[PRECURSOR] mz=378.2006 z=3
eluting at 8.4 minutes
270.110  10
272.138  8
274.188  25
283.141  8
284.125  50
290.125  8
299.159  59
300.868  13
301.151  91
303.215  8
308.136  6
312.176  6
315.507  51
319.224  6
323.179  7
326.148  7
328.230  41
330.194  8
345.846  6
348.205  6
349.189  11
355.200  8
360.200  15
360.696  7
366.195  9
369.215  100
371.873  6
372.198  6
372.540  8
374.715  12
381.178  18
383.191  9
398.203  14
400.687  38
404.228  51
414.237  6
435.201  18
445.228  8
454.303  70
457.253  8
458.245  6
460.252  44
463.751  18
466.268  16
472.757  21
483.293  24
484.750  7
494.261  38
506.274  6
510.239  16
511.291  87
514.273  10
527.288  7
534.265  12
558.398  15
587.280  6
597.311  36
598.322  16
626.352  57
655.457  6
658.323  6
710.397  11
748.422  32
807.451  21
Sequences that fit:
1) STHPIHGEVR - confident
Molecular formula: C48H77N17O15; Calculated mass: 1131.5785 Da; Share of listed intensity explained: 29%; Backbone bonds with an ion: 7 of 9; Measured neutral mass: 1131.580 Da; Stretches of unproven order: G7-E8, V9-R10
Explained peaks: y2 274.19, y4 460.25, y5 597.31, y5^2+ 299.16, y6 710.40, y7 807.45, y7^2+ 404.23, y8^2+ 472.76, y8^3+ 315.51, y9^3+ 349.19, b3 326.15, y8-18^2+ 463.75, y9-18^2+ 514.27, b3-18 308.14, p-18^3+ 372.20, int(HPI) 348.21, int(PIHGE) 534.27
Probably mixed in: KGDPIPK (2+), giving b3 301.15, b4 398.20, y4 454.30, b5 511.29, y6 626.35

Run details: Biological source: Myxococcus xanthus. Digestion enzyme: trypsin. Fragmentation was carried out by HCD, with Orbitrap Exploris 480 as the instrument.